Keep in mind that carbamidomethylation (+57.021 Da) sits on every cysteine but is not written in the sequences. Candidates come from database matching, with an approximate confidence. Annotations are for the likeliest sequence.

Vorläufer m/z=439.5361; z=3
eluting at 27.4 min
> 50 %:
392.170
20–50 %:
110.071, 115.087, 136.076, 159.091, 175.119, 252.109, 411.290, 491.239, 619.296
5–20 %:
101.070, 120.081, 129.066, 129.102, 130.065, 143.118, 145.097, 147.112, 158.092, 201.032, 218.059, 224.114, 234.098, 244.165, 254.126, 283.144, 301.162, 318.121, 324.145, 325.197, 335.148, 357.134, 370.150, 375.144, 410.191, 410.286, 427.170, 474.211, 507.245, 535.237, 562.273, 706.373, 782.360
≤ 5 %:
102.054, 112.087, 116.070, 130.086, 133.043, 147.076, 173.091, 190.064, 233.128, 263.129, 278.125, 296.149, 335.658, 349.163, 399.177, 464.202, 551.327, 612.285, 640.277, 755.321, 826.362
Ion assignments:
175.119 → y1 +R
335.148 → y2 +C
392.170 → y3 +G
491.239 → y4 +V
562.273 → y5 +A
619.296 → y6 +G
782.360 → y7 +Y
252.109 → b3 +GGH
535.237 → b5 +WP
755.321 → b7 +YG
826.362 → b8 +A
158.092 → y1-NH3
318.121 → y2-NH3
375.144 → y3-NH3
474.211 → y4-NH3
234.098 → b3-H2O
224.114 → a3
507.245 → a5
101.070 → internal GA-CO
129.066 → internal GA
190.064 → internal GC-CO
218.059 → internal GC
296.149 → internal HW-CO
324.145 → internal HW
110.071 → Imm-H
112.087 → Imm-R-NH3
133.043 → Imm-C(cam)
136.076 → Imm-Y
159.091 → Imm-W
Sequence: GGHWPYGAVGCR [99%]
Elemental formula: C58H81N19O15S
Error: -1.2 ppm
Explained intensity: 65%
Bonds covered: 8 of 11
Residues the ladder does not order: G1-H3, W4-P5

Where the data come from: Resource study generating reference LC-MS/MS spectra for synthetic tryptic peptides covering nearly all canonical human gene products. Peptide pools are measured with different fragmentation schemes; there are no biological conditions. Sample details: run type: standard. For these spectra the fragmentation method was HCD. Source: synthetic peptides.